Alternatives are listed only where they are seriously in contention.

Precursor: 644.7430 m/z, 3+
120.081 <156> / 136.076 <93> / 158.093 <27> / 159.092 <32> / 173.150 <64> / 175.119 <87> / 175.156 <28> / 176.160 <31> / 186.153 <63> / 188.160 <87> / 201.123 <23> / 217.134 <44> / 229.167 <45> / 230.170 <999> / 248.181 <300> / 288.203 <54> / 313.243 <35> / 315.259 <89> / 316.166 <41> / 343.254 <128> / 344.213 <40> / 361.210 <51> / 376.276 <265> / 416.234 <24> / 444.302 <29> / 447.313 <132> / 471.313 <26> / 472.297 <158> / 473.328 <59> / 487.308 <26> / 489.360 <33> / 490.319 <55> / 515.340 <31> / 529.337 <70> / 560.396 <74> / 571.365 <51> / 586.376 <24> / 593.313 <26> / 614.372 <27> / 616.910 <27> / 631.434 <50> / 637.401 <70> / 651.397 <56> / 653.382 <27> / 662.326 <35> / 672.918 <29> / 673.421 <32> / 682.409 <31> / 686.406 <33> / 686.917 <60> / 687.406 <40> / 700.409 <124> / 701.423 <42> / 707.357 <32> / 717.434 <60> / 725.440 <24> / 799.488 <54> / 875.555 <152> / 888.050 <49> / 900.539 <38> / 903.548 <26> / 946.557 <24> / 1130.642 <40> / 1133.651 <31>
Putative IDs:
#1 (tmt)-IEVEK(tmt)PFAIAK(tmt) - 99%
Modified residues: a TMT 6/10/11-plex tag on the N-terminus, a TMT 6/10/11-plex tag on K5 and a TMT 6/10/11-plex tag on K11 | Chemical formula: C83[13C]12H157N16[15N]3O22 | Mass error: +0.4 ppm | Share of listed intensity explained: 57% | Cleavages seen: 9 of 10 | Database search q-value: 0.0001 | Taxon: Mus musculus
Labelled peaks:
120.081 → imm(F)
230.170 → cleaved tag
315.259 → a1
316.166 → PFA internal
343.254 → b1
376.276 → y1
444.302 → a2
447.313 → y2
472.297 → b2
529.337 → b5^2
560.396 → y3
571.365 → b3
586.376 → VEK(tmt) internal
616.910 → y7^2
631.434 → y4
651.397 → b7^2
672.918 → y8-NH3^2
673.421 → K(tmt)PFA internal
686.917 → b8^2
700.409 → b4
875.555 → y6

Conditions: The sample material stems from Mus musculus. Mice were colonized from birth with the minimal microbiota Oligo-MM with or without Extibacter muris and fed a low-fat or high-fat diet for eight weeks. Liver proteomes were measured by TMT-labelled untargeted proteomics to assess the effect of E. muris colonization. Sample details: material: liver. Proteins were proteolysed with trypsin. Mass spectrometer used: Q Exactive HF.